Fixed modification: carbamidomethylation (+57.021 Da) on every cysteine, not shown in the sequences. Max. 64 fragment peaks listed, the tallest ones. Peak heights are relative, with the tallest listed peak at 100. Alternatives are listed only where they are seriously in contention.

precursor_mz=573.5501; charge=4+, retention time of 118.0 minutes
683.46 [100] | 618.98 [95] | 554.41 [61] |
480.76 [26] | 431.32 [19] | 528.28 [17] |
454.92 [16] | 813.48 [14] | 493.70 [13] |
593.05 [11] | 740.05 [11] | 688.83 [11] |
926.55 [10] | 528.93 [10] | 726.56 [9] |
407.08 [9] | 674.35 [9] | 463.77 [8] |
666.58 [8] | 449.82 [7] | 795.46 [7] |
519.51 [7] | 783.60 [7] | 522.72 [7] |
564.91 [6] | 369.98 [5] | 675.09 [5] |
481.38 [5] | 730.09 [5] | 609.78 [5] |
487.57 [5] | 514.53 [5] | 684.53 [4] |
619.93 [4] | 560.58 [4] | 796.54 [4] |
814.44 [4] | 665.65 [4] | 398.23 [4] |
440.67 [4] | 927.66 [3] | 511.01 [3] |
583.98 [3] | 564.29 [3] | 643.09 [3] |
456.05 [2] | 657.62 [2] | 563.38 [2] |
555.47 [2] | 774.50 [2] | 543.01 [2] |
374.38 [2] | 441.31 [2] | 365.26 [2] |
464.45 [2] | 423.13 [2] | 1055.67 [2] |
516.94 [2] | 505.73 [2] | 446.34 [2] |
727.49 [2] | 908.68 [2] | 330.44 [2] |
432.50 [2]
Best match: NIHPTYSLEEFVNSLEK(+8)PR(+10)
How sure: high, 99%
Calculated mass: 2290.1713 Da
Mass error: +0.0 ppm
Protein: 6-phosphogluconate dehydrogenase, decarboxylating (gnd, Q931R3)
Residues: 49-67
Precursor neutral mass: 2290.171 Da
Order not fixed by the main ion series: N1-I2, P4-T5, N13-R19
Marked peaks:
y11++ 683.46
y10++ 618.98
y9++ 554.41
y8++ 480.76
y7++ 431.32
b9++ 528.28
b7 813.48
y12+++ 493.70
b10++ 593.05
y12++ 740.05
y17+++ 688.83
b8 926.55
b6 or y18+++ 726.56
b7++ or y10-H2O+++ 407.08
y11-H2O++ 674.35
b8++ 463.77
b11++ 666.58
b7-H2O 795.46
y13++ 783.60
b7-H2O M+1 796.54
b7 M+1 814.44
b8 M+1 927.66
b5 563.38
b3 365.26
b9 1055.67

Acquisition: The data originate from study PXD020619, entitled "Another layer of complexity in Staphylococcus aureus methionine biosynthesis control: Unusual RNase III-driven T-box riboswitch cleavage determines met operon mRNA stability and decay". Biological source: Staphylococcus aureus subsp. aureus str. Newman. Enzymatic digestion was performed using trypsin. Fragmentation used: CID. The fragment scans are low resolution (about ±0.5 m/z).